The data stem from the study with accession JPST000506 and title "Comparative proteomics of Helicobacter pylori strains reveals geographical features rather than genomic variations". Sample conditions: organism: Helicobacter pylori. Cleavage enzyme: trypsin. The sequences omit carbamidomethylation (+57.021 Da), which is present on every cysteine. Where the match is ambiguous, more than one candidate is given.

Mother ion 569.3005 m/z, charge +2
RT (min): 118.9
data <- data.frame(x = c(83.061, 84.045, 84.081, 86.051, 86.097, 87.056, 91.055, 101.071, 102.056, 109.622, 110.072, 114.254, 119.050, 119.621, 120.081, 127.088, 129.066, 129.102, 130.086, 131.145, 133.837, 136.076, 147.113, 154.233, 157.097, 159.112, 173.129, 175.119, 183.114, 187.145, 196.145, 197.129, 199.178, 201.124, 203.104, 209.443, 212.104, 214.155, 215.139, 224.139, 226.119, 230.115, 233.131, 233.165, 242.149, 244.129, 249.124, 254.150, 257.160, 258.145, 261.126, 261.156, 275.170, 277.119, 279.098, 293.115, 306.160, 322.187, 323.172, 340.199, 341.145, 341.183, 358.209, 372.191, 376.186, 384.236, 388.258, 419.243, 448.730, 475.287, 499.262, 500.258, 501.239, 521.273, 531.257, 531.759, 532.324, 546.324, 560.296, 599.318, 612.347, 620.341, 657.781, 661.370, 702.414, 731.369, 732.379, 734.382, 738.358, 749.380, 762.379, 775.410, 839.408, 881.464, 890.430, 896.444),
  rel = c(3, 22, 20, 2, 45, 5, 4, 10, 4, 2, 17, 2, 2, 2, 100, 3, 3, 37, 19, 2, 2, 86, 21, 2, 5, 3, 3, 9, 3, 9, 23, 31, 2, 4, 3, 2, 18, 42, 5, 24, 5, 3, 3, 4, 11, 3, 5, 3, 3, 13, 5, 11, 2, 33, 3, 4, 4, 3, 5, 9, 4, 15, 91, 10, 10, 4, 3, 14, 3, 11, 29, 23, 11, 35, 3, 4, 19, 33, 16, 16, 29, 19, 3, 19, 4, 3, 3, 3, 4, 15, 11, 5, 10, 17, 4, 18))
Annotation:
147.113 y1
261.156 y2
358.209 y3
521.273 y4
620.341 y5
749.380 y6
896.444 y7
448.730 y7(2+)
242.149 b2
129.102 y1-18
130.086 y1-17
244.129 y2-17
340.199 y3-18
341.183 y3-17
731.369 y6-18
224.139 b2-18
372.191 b3-17
501.239 b4-17
599.318 b5-18
762.379 b6-18
101.071 a1
214.155 a2
560.296 precursor-18(2+)
212.104 PN internal
249.124 FE-28 internal
277.119 FE internal
376.186 FEV internal
84.045 immonium E-18
84.081 immonium K-17
86.097 immonium L/I
87.056 immonium N
102.056 immonium E
120.081 immonium F
136.076 immonium Y
Possible sequences:
- QLFEVYPNK: 0.99
Mods: none | Precursor error: -0.1 ppm | Intensity explained: 64% | Bonds covered: 7 of 8 | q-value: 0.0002 | Order not fixed by the main ion series: Q1-L2